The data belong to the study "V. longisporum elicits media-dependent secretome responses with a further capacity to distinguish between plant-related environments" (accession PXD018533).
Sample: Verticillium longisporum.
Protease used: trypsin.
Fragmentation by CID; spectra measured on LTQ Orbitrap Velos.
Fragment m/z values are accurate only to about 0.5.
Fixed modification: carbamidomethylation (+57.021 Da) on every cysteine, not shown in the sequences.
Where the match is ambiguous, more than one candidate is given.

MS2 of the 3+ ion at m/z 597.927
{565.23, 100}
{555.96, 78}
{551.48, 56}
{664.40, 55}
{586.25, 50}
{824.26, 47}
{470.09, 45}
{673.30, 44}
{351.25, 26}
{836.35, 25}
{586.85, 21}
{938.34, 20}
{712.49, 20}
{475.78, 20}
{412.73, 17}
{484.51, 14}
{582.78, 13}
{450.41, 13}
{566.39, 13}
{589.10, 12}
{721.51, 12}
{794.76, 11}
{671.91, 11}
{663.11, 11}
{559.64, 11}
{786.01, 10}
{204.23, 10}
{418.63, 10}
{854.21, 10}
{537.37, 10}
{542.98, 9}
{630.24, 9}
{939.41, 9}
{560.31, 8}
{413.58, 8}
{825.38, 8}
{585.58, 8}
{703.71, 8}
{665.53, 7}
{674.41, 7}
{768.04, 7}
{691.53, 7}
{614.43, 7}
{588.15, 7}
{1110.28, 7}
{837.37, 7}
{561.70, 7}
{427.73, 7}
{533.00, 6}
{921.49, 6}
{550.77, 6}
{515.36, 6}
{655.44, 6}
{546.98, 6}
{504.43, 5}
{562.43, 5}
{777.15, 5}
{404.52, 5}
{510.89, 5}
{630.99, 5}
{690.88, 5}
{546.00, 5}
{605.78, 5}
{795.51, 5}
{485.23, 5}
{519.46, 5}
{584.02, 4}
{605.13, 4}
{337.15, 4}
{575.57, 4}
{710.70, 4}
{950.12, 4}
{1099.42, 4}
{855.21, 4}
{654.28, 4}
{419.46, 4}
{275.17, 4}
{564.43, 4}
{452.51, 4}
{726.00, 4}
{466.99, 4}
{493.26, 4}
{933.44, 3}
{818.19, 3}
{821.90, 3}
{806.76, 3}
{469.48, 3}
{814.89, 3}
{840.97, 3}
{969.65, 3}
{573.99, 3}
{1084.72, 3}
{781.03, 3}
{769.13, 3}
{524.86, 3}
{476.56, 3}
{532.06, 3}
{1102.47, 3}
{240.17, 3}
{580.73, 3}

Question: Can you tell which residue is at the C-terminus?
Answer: Lysine [K].

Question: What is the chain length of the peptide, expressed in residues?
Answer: 15 residues.

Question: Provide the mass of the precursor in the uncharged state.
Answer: M = (m/z − 1.00728) × 3 = 1790.759 Da.

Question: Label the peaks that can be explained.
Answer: 565.23 = y5 | 555.96 = b9-H2O^2 | 551.48 = y9^2 | 664.40 = y6 | 824.26 = y7 | 470.09 = y8^2 | 673.30 = b6-H2O | 351.25 = y3 | 836.35 = b7-H2O | 586.85 = y10^2 | 938.34 = y8 | 712.49 = b12-H2O^2 | 475.78 = b8-H2O^2 | 412.73 = y7^2 | 484.51 = b8^2 | 450.41 = y4 | 566.39 = y5+i | 721.51 = b12^2 | 794.76 = b13^2 | 671.91 = b11^2 | 786.01 = b13-H2O^2 | 204.23 = y2 | 418.63 = b7-H2O^2 | 854.21 = b7 | 630.24 = y11^2 | 939.41 = y8+i | 825.38 = y7+i | 665.53 = y6+i | 674.41 = b6-H2O+i | 837.37 = b7-H2O+i | 855.21 = b7+i | 240.17 = b2-H2O

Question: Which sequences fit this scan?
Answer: {"EKDCSAYNCVDVFGK": 0.99}

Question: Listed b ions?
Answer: b7, b8, b11, b12 and b13.

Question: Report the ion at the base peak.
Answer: Ion y5 is the peak at m/z 565.23: the last 5 residues (DVFGK), charge 1+.

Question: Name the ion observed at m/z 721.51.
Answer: m/z 721.51 is assigned as b12^2, that is, the first 12 residues (EKDCSAYNCVDV), charge 2+.